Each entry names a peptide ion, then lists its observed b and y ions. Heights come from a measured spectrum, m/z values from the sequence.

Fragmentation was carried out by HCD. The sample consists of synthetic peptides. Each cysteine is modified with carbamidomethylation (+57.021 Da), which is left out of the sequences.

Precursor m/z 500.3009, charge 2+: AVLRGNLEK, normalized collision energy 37
(147.113;73) y1,
(171.113;30) b2,
(276.155;13) y2,
(306.185;4) b6^2,
(389.239;3) y3,
(415.248;5) y7^2,
(440.298;11) b4,
(464.782;5) y8^2,
(497.319;3) b5,
(560.304;6) y5,
(611.362;100) b6,
(716.405;7) y6,
(724.446;67) b7,
(829.489;27) y7,
(853.489;64) b8

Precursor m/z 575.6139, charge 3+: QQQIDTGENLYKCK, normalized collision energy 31
(147.113;8) y1,
(257.124;12) b2,
(299.655;1) y4^2,
(307.143;31) y2,
(356.197;6) y5^2,
(385.183;3) b3,
(413.218;13) y6^2,
(435.238;21) y3,
(477.739;5) y7^2,
(506.250;28) y8^2,
(556.774;60) y9^2,
(598.302;42) y4,
(614.287;100) y10^2,
(670.829;49) y11^2,
(711.386;13) y5,
(734.859;16) y12^2,
(771.363;1) b7,
(789.865;5) b13^2,
(798.888;2) y13^2,
(825.429;21) y6,
(954.471;6) y7,
(1011.493;14) y8,
(1112.541;8) y9,
(1227.567;10) y10

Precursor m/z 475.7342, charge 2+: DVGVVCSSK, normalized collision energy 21
(215.103;31) b2,
(272.124;13) b3,
(321.177;1) y3,
(368.687;2) y7^2,
(371.193;10) b4,
(418.221;1) y8^2,
(470.261;2) b5,
(481.208;6) y4,
(580.276;35) y5,
(679.344;6) y6,
(736.366;100) y7

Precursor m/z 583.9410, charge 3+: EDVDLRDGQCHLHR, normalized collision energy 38
(175.119;100) y1,
(245.077;30) b2,
(281.664;11) y4^2,
(312.178;48) y2,
(361.679;6) y5^2,
(425.262;49) y3,
(454.219;20) y7^2,
(511.733;6) y8^2,
(562.321;35) y4,
(646.325;60) y10^2,
(663.281;4) b11^2,
(703.839;32) y11^2,
(722.352;21) y5,
(810.887;18) y13^2,
(843.384;6) b7,
(900.406;5) b8,
(907.432;18) y7,
(1022.458;14) y8,
(1028.464;6) b9

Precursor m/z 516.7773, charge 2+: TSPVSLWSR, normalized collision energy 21
(189.087;9) b2,
(385.208;1) b4,
(422.737;100) y7^2,
(448.230;2) y3,
(466.253;2) y8^2,
(561.314;2) y4,
(648.346;8) y5,
(747.415;2) y6,
(844.468;17) y7

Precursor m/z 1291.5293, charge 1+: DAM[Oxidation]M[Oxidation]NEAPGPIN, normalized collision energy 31
(334.107;5) b3,
(343.198;13) y3,
(400.219;7) y4,
(481.142;3) b4,
(497.272;100) y5,
(568.309;15) y6,
(595.185;3) b5,
(724.228;8) b6,
(795.265;5) b7